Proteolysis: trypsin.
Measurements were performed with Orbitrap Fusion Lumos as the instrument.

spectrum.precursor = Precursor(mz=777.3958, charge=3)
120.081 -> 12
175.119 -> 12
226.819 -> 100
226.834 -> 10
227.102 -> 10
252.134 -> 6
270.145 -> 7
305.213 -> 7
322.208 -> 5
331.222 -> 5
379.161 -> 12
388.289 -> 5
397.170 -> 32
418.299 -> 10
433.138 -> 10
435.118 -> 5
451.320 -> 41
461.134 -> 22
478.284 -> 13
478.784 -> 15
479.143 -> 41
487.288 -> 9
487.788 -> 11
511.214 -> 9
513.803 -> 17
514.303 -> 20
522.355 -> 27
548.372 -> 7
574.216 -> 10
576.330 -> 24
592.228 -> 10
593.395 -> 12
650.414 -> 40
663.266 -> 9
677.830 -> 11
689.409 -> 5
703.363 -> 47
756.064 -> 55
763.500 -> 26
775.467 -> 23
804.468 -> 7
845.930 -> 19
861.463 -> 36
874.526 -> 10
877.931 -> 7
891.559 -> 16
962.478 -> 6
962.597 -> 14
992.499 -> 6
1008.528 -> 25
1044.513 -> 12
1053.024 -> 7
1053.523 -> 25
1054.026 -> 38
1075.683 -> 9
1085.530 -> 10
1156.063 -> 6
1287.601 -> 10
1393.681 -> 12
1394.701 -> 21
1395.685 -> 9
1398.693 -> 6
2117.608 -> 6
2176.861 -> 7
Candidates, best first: {"(+304.21)-GVDLGDFPVM(+15.99)TFAEAERR": 0.90}
Mods: a TMTpro tag on the N-terminus and oxidation on M10 | Precursor mass error: -1.8 ppm | Matched intensity: 20% | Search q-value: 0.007
Fragment ions:
mz,ion
120.081,F immonium
175.119,y1
305.213,intact tag
331.222,y2
576.330,b3
689.409,b4
756.064,p-CH4SO³⁺
845.930,y15-CH4SO²⁺
861.463,b6
877.931,y15²⁺
962.478,y8-NH3
1008.528,b7